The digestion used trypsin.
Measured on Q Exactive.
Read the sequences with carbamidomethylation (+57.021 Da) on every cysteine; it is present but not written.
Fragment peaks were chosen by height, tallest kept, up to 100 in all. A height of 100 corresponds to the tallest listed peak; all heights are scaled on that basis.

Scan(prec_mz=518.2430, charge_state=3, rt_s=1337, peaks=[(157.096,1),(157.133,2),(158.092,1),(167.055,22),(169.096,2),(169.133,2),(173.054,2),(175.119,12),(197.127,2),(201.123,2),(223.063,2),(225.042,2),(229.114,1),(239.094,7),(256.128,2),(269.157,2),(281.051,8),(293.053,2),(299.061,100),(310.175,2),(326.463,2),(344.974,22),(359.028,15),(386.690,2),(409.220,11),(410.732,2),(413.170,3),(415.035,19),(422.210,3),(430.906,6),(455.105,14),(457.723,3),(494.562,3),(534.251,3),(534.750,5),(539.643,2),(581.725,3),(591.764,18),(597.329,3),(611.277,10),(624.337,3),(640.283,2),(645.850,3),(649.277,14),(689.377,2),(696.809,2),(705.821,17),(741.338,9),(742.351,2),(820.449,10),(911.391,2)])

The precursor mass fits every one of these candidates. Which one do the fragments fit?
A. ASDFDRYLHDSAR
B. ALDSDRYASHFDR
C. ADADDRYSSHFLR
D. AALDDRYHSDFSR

Answer: D
Matched b and y ion counts: 2 for A, 2 for B, 2 for C and 9 for D.

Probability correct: 0.99
Annotation:
175.12	y1
409.22	y3
611.28	y5
911.39	y7
534.25	y8++
591.76	y9++
649.28	y10++
705.82	y11++
741.34	y12++
494.56	y12+++
158.09	y1-NH3
696.81	y11-H2O++